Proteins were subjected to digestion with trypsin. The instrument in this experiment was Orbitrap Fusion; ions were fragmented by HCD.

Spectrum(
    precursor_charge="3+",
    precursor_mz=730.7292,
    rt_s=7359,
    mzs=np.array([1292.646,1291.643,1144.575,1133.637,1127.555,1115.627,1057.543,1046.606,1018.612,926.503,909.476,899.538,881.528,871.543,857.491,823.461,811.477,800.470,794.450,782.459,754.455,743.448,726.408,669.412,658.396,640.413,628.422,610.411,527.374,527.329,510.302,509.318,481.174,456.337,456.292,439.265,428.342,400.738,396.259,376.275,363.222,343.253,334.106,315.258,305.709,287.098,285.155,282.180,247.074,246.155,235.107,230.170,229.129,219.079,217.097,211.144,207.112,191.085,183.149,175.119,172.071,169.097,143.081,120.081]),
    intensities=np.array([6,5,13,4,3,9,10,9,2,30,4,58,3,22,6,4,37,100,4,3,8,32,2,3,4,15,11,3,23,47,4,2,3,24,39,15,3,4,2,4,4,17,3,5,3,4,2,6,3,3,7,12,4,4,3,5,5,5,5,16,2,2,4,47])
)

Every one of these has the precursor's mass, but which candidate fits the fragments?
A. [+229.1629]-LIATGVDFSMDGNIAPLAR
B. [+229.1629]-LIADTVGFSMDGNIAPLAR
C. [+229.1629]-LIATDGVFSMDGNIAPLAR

(C)

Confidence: firm
Fragment ions: b6 800.470, b7 899.538, y5 527.329, imm. F 120.081, y4 456.292, y8 811.477, b5 743.448, y9 926.503, b2 456.337, b3 527.374, a7 871.543, b1 343.253, y1 175.119, y6 640.413, y4-17 439.265, y11 1144.575, intact tag 230.170, b4 628.422, y10 1057.543, b8 1046.606, b9-18 1115.627, y7 754.455, internal-FS 235.107, y12 iso1 1292.646, internal-IAP 282.180, internal-SM-28 191.085, y12 1291.643, internal-FS-28 207.112, internal-PL 211.144, a1 315.258, internal-PL-28 183.149, y9-17 909.476, internal-DGN 287.098, internal-SM 219.079, y2-17 229.129, y5-17 510.302, y8-17 794.450, b9 1133.637, internal-FS-18 217.097, y2 246.155, internal-SMD 334.106, internal-MD 247.074, b4-18 610.411, a2 428.342, b7-18 881.528, y11-17 1127.555, b6-18 782.459, internal-FSMD 481.174, internal-AP 169.097, internal-GNI 285.155, a8 1018.612, internal-GN 172.071